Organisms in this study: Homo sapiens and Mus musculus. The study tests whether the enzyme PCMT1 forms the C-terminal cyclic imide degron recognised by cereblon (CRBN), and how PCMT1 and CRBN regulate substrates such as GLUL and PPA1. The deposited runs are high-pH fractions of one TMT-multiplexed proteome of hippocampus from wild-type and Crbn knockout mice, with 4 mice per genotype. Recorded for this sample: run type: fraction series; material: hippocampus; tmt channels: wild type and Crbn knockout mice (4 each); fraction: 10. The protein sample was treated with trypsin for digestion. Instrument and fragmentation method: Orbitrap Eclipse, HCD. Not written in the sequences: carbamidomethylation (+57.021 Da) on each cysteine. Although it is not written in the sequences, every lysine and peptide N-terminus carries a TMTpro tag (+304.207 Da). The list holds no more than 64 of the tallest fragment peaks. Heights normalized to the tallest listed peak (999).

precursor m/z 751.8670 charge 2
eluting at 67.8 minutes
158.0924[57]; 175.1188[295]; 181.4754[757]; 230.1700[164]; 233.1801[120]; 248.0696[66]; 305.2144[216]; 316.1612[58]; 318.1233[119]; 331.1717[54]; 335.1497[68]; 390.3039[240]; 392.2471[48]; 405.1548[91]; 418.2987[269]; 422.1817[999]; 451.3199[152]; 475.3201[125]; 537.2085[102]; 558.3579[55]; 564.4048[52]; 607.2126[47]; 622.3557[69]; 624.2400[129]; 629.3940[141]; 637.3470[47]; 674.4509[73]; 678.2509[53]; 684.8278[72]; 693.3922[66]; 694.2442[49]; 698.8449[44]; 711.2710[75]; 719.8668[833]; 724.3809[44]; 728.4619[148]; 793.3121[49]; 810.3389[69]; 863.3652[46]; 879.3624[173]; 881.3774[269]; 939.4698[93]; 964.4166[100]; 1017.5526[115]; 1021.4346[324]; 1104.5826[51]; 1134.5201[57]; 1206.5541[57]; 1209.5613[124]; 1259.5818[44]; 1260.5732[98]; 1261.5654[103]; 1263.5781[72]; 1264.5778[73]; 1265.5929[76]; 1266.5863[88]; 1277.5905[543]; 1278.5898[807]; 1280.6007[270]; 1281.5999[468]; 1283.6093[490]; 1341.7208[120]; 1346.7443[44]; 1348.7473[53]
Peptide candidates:
- LGM[Oxidation]AVSSDSCR | very strong
Precursor error: +0.3 ppm
Intensity explained: 48%
Backbone bonds with an ion: 10 of 10
Taxon: Mus musculus
Fragment ions:
y1-NH3: 158.0924
y1: 175.1188
cleaved tag: 305.2144
y2-NH3: 318.1233
y2: 335.1497
a1: 390.3039
y3-NH3: 405.1548
b1: 418.2987
y3: 422.1817
b2: 475.3201
y4: 537.2085
b3-CH4SO: 558.3579
y5-NH3: 607.2126
b3: 622.3557
y5: 624.2400
b4-CH4SO: 629.3940
b4: 693.3922
y6-NH3: 694.2442
y6: 711.2710
parent-CH4SO++: 719.8668
b5-CH4SO: 728.4619
y7-NH3: 793.3121
y7: 810.3389
y8-H2O: 863.3652
y8: 881.3774
y9-CH4SO: 964.4166
b8-CH4SO: 1017.5526
y10-CH4SO: 1021.4346
b9-CH4SO: 1104.5826